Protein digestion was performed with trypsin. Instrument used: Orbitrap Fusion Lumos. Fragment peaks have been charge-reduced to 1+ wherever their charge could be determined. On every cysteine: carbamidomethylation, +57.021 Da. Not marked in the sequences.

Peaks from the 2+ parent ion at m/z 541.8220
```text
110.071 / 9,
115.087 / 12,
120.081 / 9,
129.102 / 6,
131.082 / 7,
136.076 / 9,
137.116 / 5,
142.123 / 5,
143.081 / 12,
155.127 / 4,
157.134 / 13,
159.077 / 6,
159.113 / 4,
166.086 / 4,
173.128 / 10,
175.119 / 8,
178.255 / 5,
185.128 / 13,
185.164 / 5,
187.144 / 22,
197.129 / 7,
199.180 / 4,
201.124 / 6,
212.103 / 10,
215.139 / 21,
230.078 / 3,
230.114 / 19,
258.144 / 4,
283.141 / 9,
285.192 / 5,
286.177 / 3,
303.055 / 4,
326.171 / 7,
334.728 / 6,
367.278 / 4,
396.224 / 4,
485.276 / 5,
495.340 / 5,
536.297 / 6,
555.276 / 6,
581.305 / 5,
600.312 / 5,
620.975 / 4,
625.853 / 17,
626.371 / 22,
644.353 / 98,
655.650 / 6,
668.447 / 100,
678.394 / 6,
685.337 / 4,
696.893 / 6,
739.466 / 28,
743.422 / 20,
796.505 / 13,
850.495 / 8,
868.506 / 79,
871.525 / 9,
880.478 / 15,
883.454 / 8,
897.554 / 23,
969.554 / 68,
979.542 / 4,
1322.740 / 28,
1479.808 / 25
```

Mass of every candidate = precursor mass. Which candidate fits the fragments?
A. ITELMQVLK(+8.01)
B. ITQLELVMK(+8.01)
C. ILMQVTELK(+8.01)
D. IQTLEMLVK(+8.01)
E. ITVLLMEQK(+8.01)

ITELMQVLK(+8.01), listed as A. Matched b and y ions stand at 9 for A, 5 for B, 3 for C, 4 for D and 5 for E.

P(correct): 99%
Fragment annotation: y(1) (155.127); y(3) (367.278); y(4) (495.340); y(5) (626.371); y(6) (739.466); y(7) (868.506); y(8) (969.554); y(8)++ (485.276); b(2) (215.139); y(1)-H2O (137.116); y(7)-H2O (850.495); b(2)-H2O (197.129); b(3)-H2O (326.171); a(2) (187.144)